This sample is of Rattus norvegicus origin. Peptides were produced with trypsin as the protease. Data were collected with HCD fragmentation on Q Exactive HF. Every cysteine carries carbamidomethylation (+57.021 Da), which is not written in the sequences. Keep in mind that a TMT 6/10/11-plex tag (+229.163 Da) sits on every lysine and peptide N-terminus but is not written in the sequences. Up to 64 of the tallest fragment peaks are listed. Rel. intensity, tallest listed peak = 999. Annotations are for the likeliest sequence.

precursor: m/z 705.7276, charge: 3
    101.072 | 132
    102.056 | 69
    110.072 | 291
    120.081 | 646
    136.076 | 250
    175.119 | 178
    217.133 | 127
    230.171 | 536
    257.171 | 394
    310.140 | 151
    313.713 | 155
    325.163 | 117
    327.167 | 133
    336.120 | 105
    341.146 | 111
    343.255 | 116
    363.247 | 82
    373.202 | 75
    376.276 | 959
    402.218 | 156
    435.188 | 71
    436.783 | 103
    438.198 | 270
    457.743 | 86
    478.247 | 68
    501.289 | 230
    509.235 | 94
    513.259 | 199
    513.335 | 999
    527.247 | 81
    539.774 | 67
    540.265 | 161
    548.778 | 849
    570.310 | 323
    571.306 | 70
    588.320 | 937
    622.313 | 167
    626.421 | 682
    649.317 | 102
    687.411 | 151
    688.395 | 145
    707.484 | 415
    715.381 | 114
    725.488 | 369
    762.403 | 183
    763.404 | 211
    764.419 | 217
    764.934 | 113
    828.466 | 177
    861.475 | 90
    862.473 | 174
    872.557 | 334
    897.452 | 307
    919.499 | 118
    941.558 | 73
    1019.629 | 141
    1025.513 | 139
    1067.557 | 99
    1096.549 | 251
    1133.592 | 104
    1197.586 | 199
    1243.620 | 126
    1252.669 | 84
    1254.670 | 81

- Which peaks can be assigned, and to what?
  376.276 (y1), 513.335 (y2), 257.171 (y2(2+)), 626.421 (y3), 313.713 (y3(2+)), 725.488 (y4), 363.247 (y4(2+)), 872.557 (y5), 436.783 (y5(2+)), 1019.629 (y6), 402.218 (b2), 501.289 (b3), 588.320 (b4), 897.452 (b7), 1025.513 (b8), 1096.549 (b9), 1243.620 (b10), 570.310 (b4-18), 310.140 (internal PPD), 341.146 (internal PDQ), 438.198 (internal PPDQ), 509.235 (internal PPDQA), 101.072 (immonium Q), 110.072 (immonium H), 120.081 (immonium F), 230.171 (tag ion)

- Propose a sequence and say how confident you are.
  GDVSPPDQAFFVLHK, probability 0.99

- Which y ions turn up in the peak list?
  y1, y2, y3, y4, y5 and y6.